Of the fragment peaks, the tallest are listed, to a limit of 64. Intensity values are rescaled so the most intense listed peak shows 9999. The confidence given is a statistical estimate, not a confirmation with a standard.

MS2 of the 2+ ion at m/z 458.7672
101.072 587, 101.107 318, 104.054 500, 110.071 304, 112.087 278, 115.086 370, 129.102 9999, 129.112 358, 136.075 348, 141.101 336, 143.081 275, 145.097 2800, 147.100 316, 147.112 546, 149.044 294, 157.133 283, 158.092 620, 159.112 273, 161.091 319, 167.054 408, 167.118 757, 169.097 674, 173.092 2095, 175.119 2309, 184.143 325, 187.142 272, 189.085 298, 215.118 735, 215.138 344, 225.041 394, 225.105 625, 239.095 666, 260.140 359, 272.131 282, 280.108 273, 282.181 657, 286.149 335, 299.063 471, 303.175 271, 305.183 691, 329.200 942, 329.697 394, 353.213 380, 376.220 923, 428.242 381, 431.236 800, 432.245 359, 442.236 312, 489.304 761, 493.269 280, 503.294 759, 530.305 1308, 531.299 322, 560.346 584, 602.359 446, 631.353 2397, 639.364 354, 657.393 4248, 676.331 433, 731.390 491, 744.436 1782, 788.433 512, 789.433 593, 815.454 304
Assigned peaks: 147.112 (y1), 305.183 (y3), 376.220 (y4), 489.304 (y5), 560.346 (y6), 657.393 (y7), 329.200 (y7²⁺), 788.433 (y8), 260.140 (b2), 129.102 (y1-H2O), 101.107 (a1), 104.054 (Imm-M)
First choice: KMPALAGTK
Posterior probability: 0.98
Intensity explained: 39%
Cleavages seen: 7 of 8
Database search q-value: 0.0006
Measured neutral mass: 915.520 Da

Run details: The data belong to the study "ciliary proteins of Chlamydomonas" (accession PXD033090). The sample was obtained from Chlamydomonas reinhardtii. Experimental condition: strain: 21gr (CC-1690, mt+); genotype: wild type; material: cilia. Digestion was done with trypsin. These are HCD spectra acquired on Q Exactive HF.